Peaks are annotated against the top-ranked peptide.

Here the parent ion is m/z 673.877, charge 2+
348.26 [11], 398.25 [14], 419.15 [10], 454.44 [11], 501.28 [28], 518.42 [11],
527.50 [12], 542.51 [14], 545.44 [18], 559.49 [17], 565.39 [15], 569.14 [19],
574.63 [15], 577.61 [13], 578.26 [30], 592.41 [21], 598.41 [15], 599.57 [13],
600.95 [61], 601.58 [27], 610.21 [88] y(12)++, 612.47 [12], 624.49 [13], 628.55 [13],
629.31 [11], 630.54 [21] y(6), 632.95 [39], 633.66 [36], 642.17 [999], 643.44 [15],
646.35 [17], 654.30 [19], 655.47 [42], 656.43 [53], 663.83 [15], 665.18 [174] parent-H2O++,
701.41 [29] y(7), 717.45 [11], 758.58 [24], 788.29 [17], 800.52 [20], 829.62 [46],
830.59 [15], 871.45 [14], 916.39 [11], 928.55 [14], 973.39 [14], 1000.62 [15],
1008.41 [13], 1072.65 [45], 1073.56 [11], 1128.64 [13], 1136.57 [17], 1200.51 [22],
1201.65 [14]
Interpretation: KAM[+15.9949]EAVAAQGKVK
ID confidence: high
Not ruled out: none close
Chemical formula: C57H103N17O18S | Intensity explained: 14% | Backbone bonds with an ion: 3 of 12 | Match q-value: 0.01 | Precursor neutral mass: 1345.739 Da | Order not shown by the fragments: A2-V6, A8-K13

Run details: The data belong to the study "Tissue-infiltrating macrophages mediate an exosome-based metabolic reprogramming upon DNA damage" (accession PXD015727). Taxon: Mus musculus. The study asks how persistent DNA damage in macrophages lacking the ERCC1-XPF repair endonuclease drives extracellular vesicle secretion and systemic metabolic changes. For proteomics, conditioned serum-free media from Ercc1-deficient (Er1F/-) and control (Er1F/+) bone marrow-derived macrophages were separated by SDS-PAGE. Each lane was cut into gel slices and analysed by label-free LC-MS/MS. Recorded for this sample: run type: fraction series; material: bone marrow-derived macrophage conditioned medium; medium: serum-free medium; time: 24 hours culture; extract: SDS-PAGE gel slices, in-gel trypsin digest. The digesting enzyme was trypsin. Spectra were acquired on LTQ Orbitrap. Fragment tolerance: 0.5 m/z.